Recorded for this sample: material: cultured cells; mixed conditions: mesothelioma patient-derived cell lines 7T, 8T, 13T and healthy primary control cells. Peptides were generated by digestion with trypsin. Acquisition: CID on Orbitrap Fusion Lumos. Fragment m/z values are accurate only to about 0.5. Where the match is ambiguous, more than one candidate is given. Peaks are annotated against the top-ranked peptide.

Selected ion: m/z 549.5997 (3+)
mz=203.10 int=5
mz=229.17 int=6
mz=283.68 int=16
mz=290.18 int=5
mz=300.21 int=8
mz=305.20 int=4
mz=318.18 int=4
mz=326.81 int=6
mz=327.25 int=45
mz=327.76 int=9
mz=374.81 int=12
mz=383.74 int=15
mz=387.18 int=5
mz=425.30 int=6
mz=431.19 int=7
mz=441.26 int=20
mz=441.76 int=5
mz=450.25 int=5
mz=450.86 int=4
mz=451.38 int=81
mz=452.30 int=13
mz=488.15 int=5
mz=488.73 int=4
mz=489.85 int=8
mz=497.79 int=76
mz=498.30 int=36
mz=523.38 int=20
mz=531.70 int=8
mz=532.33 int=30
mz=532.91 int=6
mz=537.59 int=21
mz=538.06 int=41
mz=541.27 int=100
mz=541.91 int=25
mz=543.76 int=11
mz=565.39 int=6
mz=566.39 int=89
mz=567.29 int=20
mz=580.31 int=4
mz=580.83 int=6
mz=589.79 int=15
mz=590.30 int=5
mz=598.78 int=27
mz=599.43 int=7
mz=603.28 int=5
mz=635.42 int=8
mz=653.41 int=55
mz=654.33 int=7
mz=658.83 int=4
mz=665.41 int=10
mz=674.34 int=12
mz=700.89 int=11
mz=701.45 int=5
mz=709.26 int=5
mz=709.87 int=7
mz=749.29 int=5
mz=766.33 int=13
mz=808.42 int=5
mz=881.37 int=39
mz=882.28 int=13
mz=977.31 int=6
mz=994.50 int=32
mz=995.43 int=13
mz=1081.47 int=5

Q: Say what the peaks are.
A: 229.17 (b2) | 283.68 (y2 2+) | 300.21 (b3) | 327.25 (y3 2+) | 374.81 (b7-H2O 2+) | 383.74 (b7 2+ or y4 2+) | 387.18 (b4) | 441.26 (b8 2+ or y5 2+) | 451.38 (y1) | 452.30 (y1 M+1) | 488.15 (b5) | 488.73 (b9-H2O 2+) | 497.79 (b9 2+) | 532.33 (b10-H2O 2+) | 541.27 (b10 2+) | 543.76 (parent-H2O 3+) | 566.39 (y2) | 567.29 (y2 M+1) | 580.31 (y7 2+) | 589.79 (b11-H2O 2+) | 598.78 (b11 2+) | 603.28 (b6) | 635.42 (y3-H2O) | 653.41 (y3) | 654.33 (y3 M+1) | 665.41 (y9-H2O 2+) | 674.34 (y9 2+) | 700.89 (y10-H2O 2+) | 709.87 (y10 2+) | 749.29 (b7-NH3) | 766.33 (b7) | 881.37 (b8 or y5) | 994.50 (b9) | 995.43 (b9 M+1) | 1081.47 (b10)

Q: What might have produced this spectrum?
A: NNASTDYDLSDK[TMTpro] [near certain, 99%]

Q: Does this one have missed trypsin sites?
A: Zero.

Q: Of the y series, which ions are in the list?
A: y1, y2, y3, y7, y9 and y10.